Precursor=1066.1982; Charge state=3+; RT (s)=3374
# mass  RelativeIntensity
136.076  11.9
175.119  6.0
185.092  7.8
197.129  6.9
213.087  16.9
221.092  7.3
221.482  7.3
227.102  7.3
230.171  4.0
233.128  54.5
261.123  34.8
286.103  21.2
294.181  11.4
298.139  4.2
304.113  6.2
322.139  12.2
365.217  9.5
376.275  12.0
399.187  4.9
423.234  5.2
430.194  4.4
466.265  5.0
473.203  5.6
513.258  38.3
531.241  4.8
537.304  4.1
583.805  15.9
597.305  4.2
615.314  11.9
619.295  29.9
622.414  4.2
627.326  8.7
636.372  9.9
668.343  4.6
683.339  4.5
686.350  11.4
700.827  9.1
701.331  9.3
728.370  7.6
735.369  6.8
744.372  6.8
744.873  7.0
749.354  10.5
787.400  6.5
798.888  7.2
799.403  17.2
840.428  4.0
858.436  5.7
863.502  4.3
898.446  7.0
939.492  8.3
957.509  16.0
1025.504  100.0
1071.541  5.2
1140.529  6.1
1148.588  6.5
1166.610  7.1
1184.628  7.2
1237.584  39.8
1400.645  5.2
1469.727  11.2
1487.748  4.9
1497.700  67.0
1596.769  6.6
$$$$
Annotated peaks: y(9) 1025.50, y(13) 1497.70, internal PY-CO 233.13, y(11) 1237.58, y(9)++ 513.26, internal PY 261.12, y(11)++ 619.30, internal SDT-H2O 286.10, y(7) 799.40, internal PD 213.09, b(10) 957.51, b(3) 322.14, b(6) 615.31, immonium Y 136.08, internal PPV 294.18, b(7) 686.35, b(16)-H2O 1469.73, y(13)++ 749.35, internal PPVA 365.22, y(12)++ iso1 701.33, y(12)++ 700.83, y(5) 627.33, b(10)-H2O 939.49, internal PD-CO 185.09, y(6) 728.37, internal PE 227.10, b(2) 221.09, b(13) 1184.63, y(14)++ 798.89, b(13)-H2O 1166.61, internal PV 197.13, y(14) 1596.77, b(8) 787.40, internal SDT 304.11, y(10) 1140.53, y(1) 175.12, b(9) 858.44, internal PYPD 473.20, y(3) 423.23, y(12) 1400.65, b(12) 1071.54, internal PPVAT 466.27, internal PEAT 399.19, b(16) 1487.75, b(7)-H2O 668.34, b(6)-H2O 597.31, internal PEA 298.14, internal PPVATA 537.30, b(9)-H2O 840.43
Matches: {"YGTPPVATAVGGLSDTIVPYPDPEATGFTFR": 0.99}
Mods: none; Formula: C147H218N34O46; Monoisotopic mass: 3195.5764 Da; Mass error: -1.1 ppm; Protein: Glycogen synthase (glgA, A0ABX6NBJ3); Observed mass: 3195.573 Da; Order not shown by the fragments: Y1-G2, P4-V6, S14-T16, P23-E24, G27-F28, T29-F30

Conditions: Taxonomy: Oceanidesulfovibrio marinus. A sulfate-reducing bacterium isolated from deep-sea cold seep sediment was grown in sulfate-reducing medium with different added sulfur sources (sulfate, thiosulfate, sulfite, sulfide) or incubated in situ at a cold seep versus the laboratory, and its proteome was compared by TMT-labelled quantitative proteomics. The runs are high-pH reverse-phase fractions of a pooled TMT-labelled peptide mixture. Recorded for this sample: run type: fraction series; strain: CS1; material: cells. Cleaved with trypsin. For these measurements the instrument was Q Exactive Plus and fragmentation was done by HCD.